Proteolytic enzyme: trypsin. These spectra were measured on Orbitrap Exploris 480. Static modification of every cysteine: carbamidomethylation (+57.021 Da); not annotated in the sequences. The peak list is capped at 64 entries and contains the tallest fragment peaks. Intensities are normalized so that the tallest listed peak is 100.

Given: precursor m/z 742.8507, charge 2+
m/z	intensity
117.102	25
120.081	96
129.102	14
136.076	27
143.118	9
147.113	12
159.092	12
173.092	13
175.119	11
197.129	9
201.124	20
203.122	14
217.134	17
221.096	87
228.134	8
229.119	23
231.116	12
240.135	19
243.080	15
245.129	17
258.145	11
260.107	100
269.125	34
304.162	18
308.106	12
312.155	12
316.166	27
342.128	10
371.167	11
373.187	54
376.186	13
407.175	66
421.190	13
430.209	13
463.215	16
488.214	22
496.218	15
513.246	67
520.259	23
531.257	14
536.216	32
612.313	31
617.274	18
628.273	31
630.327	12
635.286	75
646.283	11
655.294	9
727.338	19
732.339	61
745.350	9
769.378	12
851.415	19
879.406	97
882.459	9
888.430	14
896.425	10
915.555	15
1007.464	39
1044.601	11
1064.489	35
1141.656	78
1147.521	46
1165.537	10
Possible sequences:
1) VCFIDPFQGTVMA (confidence 99%)
Mods: only the fixed ones; Elemental formula: C67H101N15O19S2; Intensity explained: 64%; Cleavages seen: 10 of 12; Neutral mass: 1483.687 Da; Residues whose order the peaks leave open: V1-C2, M12-A13
Fragment assignments: 221.096 (y2); 260.107 (b2); 407.175 (b3); 520.259 (b4); 635.286 (b5); 732.339 (b6); 879.406 (b7); 1007.464 (b8); 1064.489 (b9); 1165.537 (b10); 617.274 (b5-18); 1147.521 (b10-18); 851.415 (a7); 201.124 (internal TV); 203.122 (internal VM-28); 217.134 (internal PF-28); 229.119 (internal ID); 231.116 (internal VM); 240.135 (internal GTV-18); 245.129 (internal PF); 258.145 (internal GTV); 308.106 (internal CF); 373.187 (internal PFQ); 376.186 (internal FID); 421.190 (internal CFI); 430.209 (internal PFQG); 488.214 (internal DPFQ); 531.257 (internal PFQGT); 536.216 (internal CFID); 630.327 (internal PFQGTV); 120.081 (imm. F)